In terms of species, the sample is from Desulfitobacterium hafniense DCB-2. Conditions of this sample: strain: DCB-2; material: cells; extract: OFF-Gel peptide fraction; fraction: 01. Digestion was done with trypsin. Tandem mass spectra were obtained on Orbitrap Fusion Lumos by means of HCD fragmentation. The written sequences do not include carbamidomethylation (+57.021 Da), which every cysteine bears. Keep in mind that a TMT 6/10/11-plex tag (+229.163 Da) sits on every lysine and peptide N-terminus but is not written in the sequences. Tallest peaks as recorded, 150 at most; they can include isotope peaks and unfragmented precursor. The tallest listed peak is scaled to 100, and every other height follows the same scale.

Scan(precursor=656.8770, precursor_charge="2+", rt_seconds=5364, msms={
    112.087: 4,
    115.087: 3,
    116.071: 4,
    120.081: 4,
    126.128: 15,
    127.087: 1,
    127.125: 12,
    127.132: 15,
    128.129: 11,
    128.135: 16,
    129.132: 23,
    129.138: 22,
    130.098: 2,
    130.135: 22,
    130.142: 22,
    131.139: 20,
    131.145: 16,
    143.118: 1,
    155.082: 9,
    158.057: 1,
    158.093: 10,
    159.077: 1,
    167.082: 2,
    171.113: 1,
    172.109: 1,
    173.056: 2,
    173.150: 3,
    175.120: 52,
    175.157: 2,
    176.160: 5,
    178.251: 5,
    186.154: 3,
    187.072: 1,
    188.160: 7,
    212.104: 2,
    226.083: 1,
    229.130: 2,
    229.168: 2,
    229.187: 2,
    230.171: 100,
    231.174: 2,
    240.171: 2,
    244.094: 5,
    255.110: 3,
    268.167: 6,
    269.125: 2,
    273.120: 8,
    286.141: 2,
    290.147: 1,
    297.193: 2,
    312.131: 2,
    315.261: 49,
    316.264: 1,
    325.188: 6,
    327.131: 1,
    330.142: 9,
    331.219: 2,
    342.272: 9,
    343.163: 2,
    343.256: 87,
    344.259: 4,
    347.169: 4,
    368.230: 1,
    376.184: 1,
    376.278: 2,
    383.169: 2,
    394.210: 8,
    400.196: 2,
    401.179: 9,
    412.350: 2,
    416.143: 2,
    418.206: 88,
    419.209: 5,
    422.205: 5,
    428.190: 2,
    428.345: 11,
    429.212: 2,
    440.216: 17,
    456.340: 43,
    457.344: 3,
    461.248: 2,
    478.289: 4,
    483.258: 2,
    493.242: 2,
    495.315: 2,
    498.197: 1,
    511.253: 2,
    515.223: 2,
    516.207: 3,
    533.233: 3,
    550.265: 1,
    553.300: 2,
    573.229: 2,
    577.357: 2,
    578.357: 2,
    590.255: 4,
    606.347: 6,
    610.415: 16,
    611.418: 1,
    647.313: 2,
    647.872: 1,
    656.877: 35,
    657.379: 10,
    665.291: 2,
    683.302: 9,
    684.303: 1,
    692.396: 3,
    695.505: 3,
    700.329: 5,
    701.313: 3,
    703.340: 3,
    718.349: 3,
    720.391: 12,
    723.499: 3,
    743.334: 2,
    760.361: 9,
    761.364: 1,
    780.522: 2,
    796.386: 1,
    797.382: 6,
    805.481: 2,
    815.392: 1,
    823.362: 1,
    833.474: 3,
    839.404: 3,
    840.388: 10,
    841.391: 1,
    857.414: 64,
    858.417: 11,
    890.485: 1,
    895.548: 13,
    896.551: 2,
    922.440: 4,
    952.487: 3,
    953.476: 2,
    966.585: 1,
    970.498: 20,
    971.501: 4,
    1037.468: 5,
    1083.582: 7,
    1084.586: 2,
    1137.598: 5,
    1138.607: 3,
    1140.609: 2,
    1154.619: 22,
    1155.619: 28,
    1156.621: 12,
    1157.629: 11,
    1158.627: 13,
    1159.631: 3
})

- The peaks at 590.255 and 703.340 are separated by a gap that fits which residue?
  The spacing of 113.085 matches leucine or isoleucine (L/I), whose residue mass is 113.084.

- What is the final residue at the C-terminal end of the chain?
  R, arginine.

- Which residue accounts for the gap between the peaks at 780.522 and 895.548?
  The gap amounts to 115.026; the matching residue is aspartate (D) at residue mass 115.027.

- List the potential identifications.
  IIPGLGDAGDR
Conf.: 99%
Alternative assignments: none

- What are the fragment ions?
  175.120 y1; 290.147 y2; 347.169 y3; 418.206 y4; 533.233 y5; 590.255 y6; 703.340 y7; 760.361 y8; 857.414 y9; 429.212 y9++; 970.498 y10; 343.256 b1; 456.340 b2; 610.415 b4; 723.499 b5; 780.522 b6; 895.548 b7; 966.585 b8; 158.093 y1-NH3; 273.120 y2-NH3; 330.142 y3-NH3; 400.196 y4-H2O; 401.179 y4-NH3; 515.223 y5-H2O; 516.207 y5-NH3; 573.229 y6-NH3; 743.334 y8-NH3; 839.404 y9-H2O; 840.388 y9-NH3; 952.487 y10-H2O; 953.476 y10-NH3; 315.261 a1; 428.345 a2; 695.505 a5; 647.872 precursor-H2O++; 656.877 precursor++; 127.087 PG-CO internal; 143.118 GL-CO internal; 155.082 PG internal; 159.077 DA-CO internal; 171.113 GL internal; 173.056 GD internal; 187.072 DA internal; 244.094 GDA internal; 268.167 IPG internal; 286.141 LGD internal; 325.188 PGLG internal; 343.163 GLGD internal; 440.216 PGLGD internal; 511.253 PGLGDA internal; 112.087 immonium R-NH3; 230.171 cleaved tag; 126.128 reporter; 127.125 reporter; 127.132 reporter; 128.129 reporter; 128.135 reporter; 129.132 reporter; 129.138 reporter; 130.135 reporter; 130.142 reporter; 131.139 reporter; 131.145 reporter; 231.174 cleaved tag 13C; 316.264 a1 13C; 344.259 b1 13C; 419.209 y4 13C; 457.344 b2 13C; 611.418 b4 13C; 657.379 precursor++ 13C; 761.364 y8 13C; 841.391 y9-NH3 13C; 858.417 y9 13C; 896.551 b7 13C; 971.501 y10 13C